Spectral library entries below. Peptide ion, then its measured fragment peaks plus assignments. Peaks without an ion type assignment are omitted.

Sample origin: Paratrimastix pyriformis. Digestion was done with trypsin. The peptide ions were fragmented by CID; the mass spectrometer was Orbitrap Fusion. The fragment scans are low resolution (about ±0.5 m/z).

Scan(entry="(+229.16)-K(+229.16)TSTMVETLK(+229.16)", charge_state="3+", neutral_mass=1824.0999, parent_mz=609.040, peaks=[(294.30, 3, "b1++"), (344.85, 4, "b2++"), (376.30, 37, "y1"), (377.33, 3, "y1 M+1"), (388.27, 8, "b3++"), (438.86, 36, "b4++"), (489.32, 28, "y2"), (495.34, 5, "b5-H2O++"), (504.33, 100, "b5++"), (553.85, 84, "b6++"), (587.38, 6, "b1"), (590.36, 48, "y3"), (591.41, 7, "y3 M+1"), (603.04, 40, "precursor-H2O+++"), (618.44, 47, "b7++"), (659.89, 19, "b8-H2O++"), (668.93, 48, "b8++"), (716.47, 11, "b9-H2O++"), (719.52, 54, "y4"), (725.40, 15, "b9++"), (818.46, 24, "y5"), (819.66, 3, "y5 M+1"), (876.41, 3, "b4"), (949.53, 8, "y6"), (1007.52, 6, "b5"), (1050.58, 5, "y7"), (1106.68, 4, "b6"), (1238.79, 3, "y9")])
Probability correct: 99%